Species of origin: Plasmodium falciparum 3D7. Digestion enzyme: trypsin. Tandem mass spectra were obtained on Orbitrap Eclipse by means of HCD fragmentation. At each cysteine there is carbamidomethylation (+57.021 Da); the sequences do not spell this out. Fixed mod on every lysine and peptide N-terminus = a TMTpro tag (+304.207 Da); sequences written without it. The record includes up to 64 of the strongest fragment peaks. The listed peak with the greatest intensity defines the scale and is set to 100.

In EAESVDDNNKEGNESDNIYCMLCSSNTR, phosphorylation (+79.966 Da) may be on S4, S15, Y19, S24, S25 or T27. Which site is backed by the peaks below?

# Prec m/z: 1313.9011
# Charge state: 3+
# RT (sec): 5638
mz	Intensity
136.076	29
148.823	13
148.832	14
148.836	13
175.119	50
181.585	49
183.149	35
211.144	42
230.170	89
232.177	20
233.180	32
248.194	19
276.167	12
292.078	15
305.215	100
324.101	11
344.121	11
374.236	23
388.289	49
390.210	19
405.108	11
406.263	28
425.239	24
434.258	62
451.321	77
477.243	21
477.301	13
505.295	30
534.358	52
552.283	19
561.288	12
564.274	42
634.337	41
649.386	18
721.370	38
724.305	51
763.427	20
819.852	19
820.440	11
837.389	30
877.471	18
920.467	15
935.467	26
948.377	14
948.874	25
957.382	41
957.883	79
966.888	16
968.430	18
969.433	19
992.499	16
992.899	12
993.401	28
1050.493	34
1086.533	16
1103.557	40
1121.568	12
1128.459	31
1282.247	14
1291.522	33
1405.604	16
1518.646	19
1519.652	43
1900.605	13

The modification must be on S15, not on Y19, to fit y10 at 1291.522 and y12 at 1518.646. There is a fit between y5 at 564.274, y6 at 724.305 and y10 at 1291.522 and S15, and none between y5 at 564.274, y6 at 724.305 and y10 at 1291.522 and S24. The ions y5 at 564.274, y6 at 724.305 and y10 at 1291.522 fit S15 and not S25. Position of the modification: S15. Written out: EAESVDDNNKEGNES(+79.97)DNIYCMLCSSNTR.

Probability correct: 0.99
Interpreted peaks: 136.076 is imm(Y); 175.119 is y1; 276.167 is y2; 305.215 is intact tag; 344.121 is int. DNN; 390.210 is y3; 406.263 is a1; 434.258 is b1; 477.243 is y4; 477.301 is a2; 505.295 is b2; 564.274 is y5; 634.337 is b3; 721.370 is b4; 724.305 is y6; 820.440 is b5; 837.389 is y7; 920.467 is b11++; 935.467 is b6; 968.430 is y8; 969.433 is y8 isotope; 1050.493 is b7; 1128.459 is y9; 1291.522 is y10; 1518.646 is y12